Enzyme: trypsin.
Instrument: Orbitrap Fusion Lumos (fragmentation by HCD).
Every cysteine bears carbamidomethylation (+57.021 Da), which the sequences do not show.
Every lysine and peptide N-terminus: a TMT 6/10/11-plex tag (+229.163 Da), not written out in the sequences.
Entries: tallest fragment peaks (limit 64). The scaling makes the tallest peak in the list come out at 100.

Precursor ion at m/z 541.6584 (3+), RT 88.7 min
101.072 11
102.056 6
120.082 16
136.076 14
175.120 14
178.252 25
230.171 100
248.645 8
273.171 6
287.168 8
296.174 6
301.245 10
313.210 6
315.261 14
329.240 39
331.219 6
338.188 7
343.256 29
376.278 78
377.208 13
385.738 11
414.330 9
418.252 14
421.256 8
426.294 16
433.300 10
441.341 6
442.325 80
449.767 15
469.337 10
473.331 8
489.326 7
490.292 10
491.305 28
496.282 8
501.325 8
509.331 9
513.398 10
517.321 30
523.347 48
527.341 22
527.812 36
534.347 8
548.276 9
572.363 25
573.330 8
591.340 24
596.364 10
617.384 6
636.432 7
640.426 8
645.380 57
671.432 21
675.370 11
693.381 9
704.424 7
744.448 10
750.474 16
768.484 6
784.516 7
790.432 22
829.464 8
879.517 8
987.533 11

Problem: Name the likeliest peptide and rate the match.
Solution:
#1 TSVQVEGGLFK 99%

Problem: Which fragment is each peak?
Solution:
- cleaved tag, 230.171
- y1, 376.278
- b4, 645.380
- y2, 523.347
- b3, 517.321
- F immonium, 120.082
- y5, 750.474
- b2, 418.252
- Q immonium, 101.072
- b8, 987.533
- b5, 744.448
- y6, 879.517
- y3, 636.432
- a3, 489.326
- E immonium, 102.056
- a4, 617.384
- b1, 331.219

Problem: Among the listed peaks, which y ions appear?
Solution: y1, y2, y3, y5 and y6.

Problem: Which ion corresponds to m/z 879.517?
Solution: What appears at m/z 879.517 is y6, namely the last 6 residues (EGGLFK), charge 1+.